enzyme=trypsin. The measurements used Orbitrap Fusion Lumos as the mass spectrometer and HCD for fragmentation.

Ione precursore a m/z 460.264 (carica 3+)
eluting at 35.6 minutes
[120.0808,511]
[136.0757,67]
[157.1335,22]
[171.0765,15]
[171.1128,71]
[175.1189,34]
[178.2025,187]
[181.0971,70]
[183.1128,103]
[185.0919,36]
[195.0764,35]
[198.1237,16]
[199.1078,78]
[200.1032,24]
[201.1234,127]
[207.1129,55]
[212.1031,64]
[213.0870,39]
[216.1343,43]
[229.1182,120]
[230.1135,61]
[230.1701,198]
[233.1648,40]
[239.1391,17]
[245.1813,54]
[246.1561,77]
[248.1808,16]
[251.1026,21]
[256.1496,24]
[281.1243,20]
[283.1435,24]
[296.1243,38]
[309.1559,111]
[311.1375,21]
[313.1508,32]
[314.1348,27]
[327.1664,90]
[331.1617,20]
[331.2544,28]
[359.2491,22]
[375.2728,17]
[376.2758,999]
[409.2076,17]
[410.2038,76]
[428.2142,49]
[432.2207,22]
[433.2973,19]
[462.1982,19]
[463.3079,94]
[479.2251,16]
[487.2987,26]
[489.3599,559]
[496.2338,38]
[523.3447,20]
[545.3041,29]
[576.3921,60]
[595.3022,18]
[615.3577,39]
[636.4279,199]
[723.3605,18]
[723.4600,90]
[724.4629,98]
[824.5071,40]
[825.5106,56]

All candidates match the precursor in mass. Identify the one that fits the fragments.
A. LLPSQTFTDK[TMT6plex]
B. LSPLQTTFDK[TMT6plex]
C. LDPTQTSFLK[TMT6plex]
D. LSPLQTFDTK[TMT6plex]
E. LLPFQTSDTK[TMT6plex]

LDPTQTSFLK[TMT6plex] (C). Ion matches (b and y): 2 for A, 3 for B, 7 for C, 2 for D and 1 for E.

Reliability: 99%
Fragment ions:
376.2758  y1
489.3599  y2
120.0808  Imm-F
636.4279  y3
230.1701  tag ion
201.1234  a2
229.1182  b2
309.1559  int. PTQ-H2O
723.4600  y4
327.1664  int. PTQ
199.1078  int. PT
171.1128  int. PT-CO
181.0971  int. PT-H2O
212.1031  int. TQ-H2O
230.1135  int. TQ
245.1813  y2++
428.2142  int. PTQT
824.5071  y5
213.0870  int. DP
296.1243  int. DPT-H2O
185.0919  int. DP-CO
313.1508  int. TQT-H2O
314.1348  int. DPT
359.2491  y1-NH3
331.1617  int. TQT
409.2076  b4-H2O